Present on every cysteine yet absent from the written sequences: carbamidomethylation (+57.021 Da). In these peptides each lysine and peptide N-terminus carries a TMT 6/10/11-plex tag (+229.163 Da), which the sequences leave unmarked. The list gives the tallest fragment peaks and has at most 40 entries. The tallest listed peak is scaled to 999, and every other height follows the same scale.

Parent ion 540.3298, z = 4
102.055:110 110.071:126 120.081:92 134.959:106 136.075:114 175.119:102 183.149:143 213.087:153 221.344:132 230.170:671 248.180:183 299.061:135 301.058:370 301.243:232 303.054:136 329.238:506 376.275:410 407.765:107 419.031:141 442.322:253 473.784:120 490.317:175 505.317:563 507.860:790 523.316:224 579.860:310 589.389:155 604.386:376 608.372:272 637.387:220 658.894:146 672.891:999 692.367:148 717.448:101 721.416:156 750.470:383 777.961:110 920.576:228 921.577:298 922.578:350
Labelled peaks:
376.275 → y1+
505.317 → y2+
604.386 → y3+
407.765 → y5++
473.784 → b4++
523.316 → b5++
579.860 → b6++
608.372 → b7++
672.891 → b8++
721.416 → b9++
777.961 → b10++
102.055 → E immonium
230.170 → tag ion
Plausible peptides:
#1 KTEEVLGEPLVEK (very strong, 99%)
Modifications: only the fixed ones
Monoisotopic mass: 2157.2865 Da
Precursor mass error: +1.7 ppm
Intensity explained: 43%
Bond coverage: 9 of 12
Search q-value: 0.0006
Protein match: LysR family transcriptional regulator (DQK91_04885, A0A6P1ZP50)
Residues: 40-52
Residues whose order the peaks leave open: K1-E4

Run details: Sample origin: Oceanidesulfovibrio marinus. Sample conditions: run type: fraction series; strain: CS1; material: cells. The proteins were cleaved with trypsin. Note that the data were acquired on Q Exactive Plus with HCD fragmentation.